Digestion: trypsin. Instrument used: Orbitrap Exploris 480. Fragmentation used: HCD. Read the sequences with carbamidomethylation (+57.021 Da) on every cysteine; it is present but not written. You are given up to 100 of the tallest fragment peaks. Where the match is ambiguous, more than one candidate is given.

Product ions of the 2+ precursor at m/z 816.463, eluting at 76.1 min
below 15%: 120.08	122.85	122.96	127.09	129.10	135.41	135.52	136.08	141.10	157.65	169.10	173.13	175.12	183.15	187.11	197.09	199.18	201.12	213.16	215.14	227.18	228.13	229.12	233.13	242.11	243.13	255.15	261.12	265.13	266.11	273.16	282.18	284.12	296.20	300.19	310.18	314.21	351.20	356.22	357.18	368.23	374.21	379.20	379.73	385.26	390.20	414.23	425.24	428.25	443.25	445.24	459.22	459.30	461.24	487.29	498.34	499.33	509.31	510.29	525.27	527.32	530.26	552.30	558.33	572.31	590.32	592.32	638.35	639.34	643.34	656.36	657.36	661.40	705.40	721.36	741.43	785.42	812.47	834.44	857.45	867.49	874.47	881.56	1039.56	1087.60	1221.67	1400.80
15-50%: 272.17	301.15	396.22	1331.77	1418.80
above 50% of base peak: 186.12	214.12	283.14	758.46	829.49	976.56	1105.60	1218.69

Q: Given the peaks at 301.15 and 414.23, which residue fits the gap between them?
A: A gap of 113.08 fits leucine or isoleucine (L/I), residue mass 113.08.

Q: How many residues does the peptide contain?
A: 14 residues.

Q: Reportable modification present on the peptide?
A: No modification to report.

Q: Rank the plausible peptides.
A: NVSIIEFAPYLLPR - high

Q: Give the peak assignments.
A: {"1218.69": "y10", "1105.60": "y9", "758.46": "y6", "283.14": "b3-H2O", "186.12": "a2", "214.12": "b2", "976.56": "y8", "829.49": "y7", "1418.80": "y12", "396.22": "b4-H2O", "301.15": "b3", "272.17": "y2", "1331.77": "y11", "201.12": "internal SI", "385.26": "y3", "414.23": "b4", "169.10": "internal AP", "374.21": "internal PYL", "173.13": "internal SI-CO", "141.10": "internal AP-CO", "243.13": "internal IE", "255.15": "y2-NH3", "314.21": "internal SII", "175.12": "y1", "1087.60": "y9-H2O", "487.29": "internal PYLL", "443.25": "internal SIIE", "282.18": "internal VSI-H2O", "498.34": "y4", "368.23": "y3-NH3", "197.09": "b2-NH3", "527.32": "b5", "390.20": "internal IEF", "120.08": "imm(F)", "136.08": "imm(Y)", "296.20": "internal SII-H2O", "199.18": "internal II-CO", "656.36": "b6", "227.18": "internal II", "261.12": "internal PY", "284.12": "b3-NH3", "639.34": "b6-NH3", "461.24": "internal IEFA", "741.43": "y6-NH3", "510.29": "b5-NH3", "215.14": "internal IE-CO", "661.40": "y5", "1400.80": "y12-H2O", "785.42": "b7-H2O", "300.19": "internal VSI", "638.35": "b6-H2O", "812.47": "y7-NH3", "874.47": "b8", "445.24": "internal APYL", "509.31": "b5-H2O", "499.33": "a5", "356.22": "internal IIE", "187.11": "internal VS", "273.16": "a3", "233.13": "internal PY-CO"}

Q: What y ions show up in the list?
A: y1, y2, y3, y4, y5, y6, y7, y8, y9, y10, y11 and y12.